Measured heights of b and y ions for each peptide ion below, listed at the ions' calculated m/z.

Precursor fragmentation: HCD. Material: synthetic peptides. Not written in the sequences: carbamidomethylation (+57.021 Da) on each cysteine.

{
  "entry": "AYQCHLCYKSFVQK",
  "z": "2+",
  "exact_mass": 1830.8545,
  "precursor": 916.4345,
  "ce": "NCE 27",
  "peak_list": [[147.113, 20, "y1"], [235.108, 28, "b2"], [275.171, 87, "y2"], [363.166, 32, "b3"], [374.240, 42, "y3"], [521.308, 21, "y4"], [608.340, 54, "y5"], [660.256, 29, "b5"], [735.355, 63, "y11^2+"], [736.435, 26, "y6"], [773.340, 97, "b6"], [779.352, 32, "b12^2+"], [799.384, 48, "y12^2+"], [843.382, 84, "b13^2+"], [880.916, 29, "y13^2+"], [933.371, 55, "b7"], [1059.529, 100, "y8"], [1096.434, 51, "b8"], [1172.613, 56, "y9"], [1224.529, 56, "b9"], [1309.672, 55, "y10"], [1458.629, 25, "b11"], [1469.703, 19, "y11"], [1557.698, 70, "b12"]]
}

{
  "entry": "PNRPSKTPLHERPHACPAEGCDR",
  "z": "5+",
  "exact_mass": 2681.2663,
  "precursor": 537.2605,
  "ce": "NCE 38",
  "peak_list": [[175.119, 45, "y1"], [212.103, 5, "b2"], [290.146, 19, "y2"], [340.696, 9, "b6^2+"], [368.204, 12, "b3"], [391.219, 8, "b7^2+"], [402.669, 13, "y7^2+"], [450.177, 14, "y3"], [496.288, 9, "b9^2+"], [507.198, 100, "y4"], [549.966, 61, "b14^3+"], [564.817, 9, "b10^2+"], [573.645, 42, "b15^3+"], [626.988, 56, "b16^3+"], [629.339, 8, "b11^2+"], [636.241, 80, "y5"], [680.384, 16, "b6"], [707.278, 33, "y6"], [707.389, 7, "b12^2+"], [804.331, 39, "y7"], [824.445, 15, "b14^2+"], [859.964, 9, "b15^2+"]]
}

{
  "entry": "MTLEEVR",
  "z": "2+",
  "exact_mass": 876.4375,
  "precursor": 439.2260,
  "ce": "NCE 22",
  "peak_list": [[175.119, 3, "y1"], [233.095, 43, "b2"], [274.187, 8, "y2"], [323.182, 11, "y5^2+"], [346.180, 2, "b3"], [373.706, 7, "y6^2+"], [403.230, 11, "y3"], [475.222, 2, "b4"], [532.273, 35, "y4"], [604.265, 1, "b5"], [645.357, 100, "y5"], [746.404, 59, "y6"]]
}

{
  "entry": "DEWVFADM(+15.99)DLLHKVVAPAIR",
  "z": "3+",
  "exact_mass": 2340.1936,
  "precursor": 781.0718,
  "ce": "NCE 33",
  "peak_list": [[175.119, 26, "y1"], [245.077, 26, "b2"], [288.203, 5, "y2"], [431.156, 61, "b3"], [456.293, 19, "y4"], [495.814, 9, "y9^2+"], [527.330, 14, "y5"], [530.225, 15, "b4"], [608.898, 8, "y11^2+"], [626.398, 22, "y6"], [725.467, 27, "y7"], [739.929, 18, "y13^2+"], [797.443, 22, "y14^2+"], [832.961, 45, "y15^2+"], [853.562, 18, "y8"], [906.495, 100, "y16^2+"], [956.030, 28, "y17^2+"], [990.621, 27, "y9"], [1103.705, 10, "y10"]]
}

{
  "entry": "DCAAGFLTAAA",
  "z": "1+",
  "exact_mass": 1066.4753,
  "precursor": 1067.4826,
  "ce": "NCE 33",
  "peak_list": [[161.092, 8, "y2"], [232.129, 7, "y3"], [276.065, 43, "b2"], [333.177, 7, "y4"], [347.102, 100, "b3"], [418.139, 52, "b4"], [446.261, 3, "y5"], [475.161, 78, "b5"], [622.229, 84, "b6"], [735.313, 18, "b7"], [836.361, 9, "b8"], [907.398, 5, "b9"], [978.435, 1, "b10"]]
}

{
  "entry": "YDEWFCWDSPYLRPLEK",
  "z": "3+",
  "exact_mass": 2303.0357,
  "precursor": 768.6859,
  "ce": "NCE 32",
  "peak_list": [[147.113, 14, "y1"], [276.155, 9, "y2"], [279.098, 100, "b2"], [408.140, 59, "b3"], [486.292, 28, "y4"], [508.300, 21, "y8^2+"], [551.816, 29, "y9^2+"], [594.219, 11, "b4"], [609.330, 15, "y10^2+"], [642.393, 23, "y5"], [702.370, 25, "y11^2+"], [741.288, 7, "b5"], [755.477, 11, "y6"], [782.385, 61, "y12^2+"], [855.919, 55, "y13^2+"], [918.541, 11, "y7"], [948.959, 17, "y14^2+"], [1013.480, 15, "y15^2+"], [1015.594, 75, "y8"], [1070.994, 12, "y16^2+"], [1102.625, 55, "y9"], [1217.652, 47, "y10"], [1403.732, 32, "y11"], [1563.762, 17, "y12"]]
}

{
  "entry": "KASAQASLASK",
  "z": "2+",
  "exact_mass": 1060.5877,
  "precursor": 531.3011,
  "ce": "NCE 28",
  "peak_list": [[147.113, 42, "y1"], [200.139, 13, "b2"], [234.145, 54, "y2"], [305.182, 12, "y3"], [486.267, 10, "b5"], [576.335, 12, "y6"], [644.336, 9, "b7"], [704.394, 23, "y7"], [757.420, 12, "b8"], [775.431, 13, "y8"], [828.457, 14, "b9"], [862.463, 100, "y9"], [915.489, 11, "b10"], [933.500, 97, "y10"]]
}

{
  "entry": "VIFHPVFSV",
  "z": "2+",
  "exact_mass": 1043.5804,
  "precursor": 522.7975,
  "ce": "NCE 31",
  "peak_list": [[118.086, 56, "y1"], [205.118, 100, "y2"], [213.160, 26, "b2"], [352.187, 12, "y3"], [497.287, 66, "b4"], [548.308, 42, "y5"], [594.340, 17, "b5"], [685.367, 7, "y6"], [693.408, 45, "b6"], [832.435, 26, "y7"], [840.477, 43, "b7"], [927.509, 20, "b8"], [945.519, 9, "y8"]]
}

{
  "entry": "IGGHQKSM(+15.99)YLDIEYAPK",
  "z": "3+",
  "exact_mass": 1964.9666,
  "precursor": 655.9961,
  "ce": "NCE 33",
  "peak_list": [[147.113, 14, "y1"], [171.113, 6, "b2"], [228.134, 2, "b3"], [244.166, 100, "y2"], [315.203, 18, "y3"], [354.693, 1, "b7^2+"], [365.193, 9, "b4"], [428.211, 5, "b8^2+"], [478.266, 16, "y4"], [493.252, 10, "b5"], [509.742, 10, "b9^2+"], [566.284, 7, "b10^2+"], [607.309, 15, "y5"], [621.347, 4, "b6"], [623.798, 19, "b11^2+"], [680.340, 8, "b12^2+"], [708.379, 2, "b7"], [720.393, 15, "y6"], [737.368, 3, "y12^2+"], [744.861, 11, "b13^2+"], [801.398, 3, "y13^2+"], [826.393, 2, "b14^2+"], [835.420, 31, "y7"], [855.414, 3, "b8"], [861.911, 1, "b15^2+"], [869.927, 2, "y14^2+"], [898.438, 2, "y15^2+"], [926.949, 7, "y16^2+"], [948.504, 12, "y8"], [1018.477, 4, "b9"], [1111.567, 6, "y9"], [1131.562, 1, "b10"], [1246.589, 3, "b11"], [1345.634, 1, "y11"]]
}

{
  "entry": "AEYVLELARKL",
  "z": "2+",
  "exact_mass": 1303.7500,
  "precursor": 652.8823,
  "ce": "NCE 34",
  "peak_list": [[132.102, 1, "y1"], [201.087, 60, "b2"], [260.197, 6, "y2"], [300.713, 1, "y5^2+"], [364.150, 85, "b3"], [365.235, 2, "y6^2+"], [416.298, 9, "y3"], [421.777, 10, "y7^2+"], [463.219, 19, "b4"], [471.311, 9, "y8^2+"], [487.335, 23, "y4"], [552.842, 18, "y9^2+"], [576.303, 3, "b5"], [587.335, 1, "b10^2+"], [600.419, 36, "y5"], [617.364, 4, "y10^2+"], [705.345, 2, "b6"], [729.462, 63, "y6"], [818.429, 1, "b7"], [842.546, 100, "y7"], [941.614, 33, "y8"], [1045.568, 2, "b9"], [1104.678, 19, "y9"], [1173.663, 1, "b10"], [1233.720, 1, "y10"]]
}

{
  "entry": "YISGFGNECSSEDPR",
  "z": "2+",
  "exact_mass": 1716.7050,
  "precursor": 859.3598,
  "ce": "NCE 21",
  "peak_list": [[272.172, 100, "y2"], [277.155, 21, "b2"], [387.199, 15, "y3"], [721.286, 91, "y13^2+"], [979.379, 15, "y8"], [1150.443, 36, "y10"], [1331.521, 13, "b12"], [1354.533, 15, "y12"], [1441.565, 36, "y13"], [1446.548, 59, "b13"]]
}

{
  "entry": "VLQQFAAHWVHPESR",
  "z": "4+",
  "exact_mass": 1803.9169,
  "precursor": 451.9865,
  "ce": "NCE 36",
  "peak_list": [[175.119, 9, "y1"], [209.107, 12, "y5^3+"], [213.160, 11, "b2"], [244.627, 25, "y4^2+"], [262.151, 46, "y2"], [313.156, 16, "y5^2+"], [349.842, 5, "y8^3+"], [373.521, 2, "y9^3+"], [391.194, 14, "y3"], [397.200, 2, "y10^3+"], [455.730, 9, "y7^2+"], [488.246, 100, "y4"], [524.260, 22, "y8^2+"], [559.778, 8, "y9^2+"], [595.297, 8, "y10^2+"], [625.305, 60, "y5"], [668.831, 7, "y11^2+"], [724.374, 52, "y6"], [910.453, 49, "y7"], [1047.512, 6, "y8"], [1118.549, 2, "y9"]]
}

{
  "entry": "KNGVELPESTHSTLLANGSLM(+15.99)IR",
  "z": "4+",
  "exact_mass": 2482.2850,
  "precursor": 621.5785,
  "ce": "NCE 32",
  "peak_list": [[175.119, 23, "y1"], [243.145, 6, "b2"], [274.665, 15, "y4^2+"], [288.203, 19, "y2"], [399.235, 7, "b4"], [435.238, 45, "y3"], [528.272, 19, "b10^2+"], [528.278, 19, "b5"], [548.323, 67, "y4"], [596.801, 17, "b11^2+"], [635.354, 22, "y5"], [640.318, 18, "b12^2+"], [641.362, 27, "b6"], [690.841, 53, "b13^2+"], [692.376, 50, "y6"], [747.383, 100, "b14^2+"], [803.925, 52, "b15^2+"], [806.419, 44, "y7"], [839.444, 25, "b16^2+"], [877.456, 14, "y8"]]
}